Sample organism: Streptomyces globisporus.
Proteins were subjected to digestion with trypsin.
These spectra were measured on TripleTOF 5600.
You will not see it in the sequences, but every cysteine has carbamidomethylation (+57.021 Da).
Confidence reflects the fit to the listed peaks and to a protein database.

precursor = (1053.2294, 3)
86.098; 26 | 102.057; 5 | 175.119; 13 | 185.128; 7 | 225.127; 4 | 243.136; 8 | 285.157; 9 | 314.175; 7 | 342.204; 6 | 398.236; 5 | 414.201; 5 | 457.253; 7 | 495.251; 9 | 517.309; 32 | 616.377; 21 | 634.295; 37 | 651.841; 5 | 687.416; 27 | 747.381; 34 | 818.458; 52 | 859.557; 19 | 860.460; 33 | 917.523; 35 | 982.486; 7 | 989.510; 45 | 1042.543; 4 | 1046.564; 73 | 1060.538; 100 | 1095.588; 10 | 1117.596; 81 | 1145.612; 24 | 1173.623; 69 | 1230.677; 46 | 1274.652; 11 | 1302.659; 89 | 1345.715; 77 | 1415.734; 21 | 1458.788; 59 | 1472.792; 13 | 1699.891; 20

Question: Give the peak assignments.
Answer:
175.12	y1 +R
517.31	y5
616.38	y6 +V
687.42	y7 +A
818.46	y8 +M
917.52	y9 +V
1046.56	y10 +E
1117.60	y11 +A
1230.68	y12 +L
1345.72	y13 +D
1458.79	y14 +L
634.30	b5
747.38	b6 +L
860.46	b7 +L
989.51	b8 +E
495.25	b8(2+)
1060.54	b9 +A
1173.62	b10 +I
1302.66	b11 +E
651.84	b11(2+)
1415.73	b12 +L
1472.79	b13 +G
1699.89	b15 +NL
1042.54	b9-H2O
185.13	internal-AI
285.16	internal-LGN
342.20	internal-DLL
398.24	internal-LGNL
414.20	internal-ELGN
86.10	immonium L/I

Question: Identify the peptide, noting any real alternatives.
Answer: RFNTDLLEAIELGNLLDLAEVMAVSALAR, near certain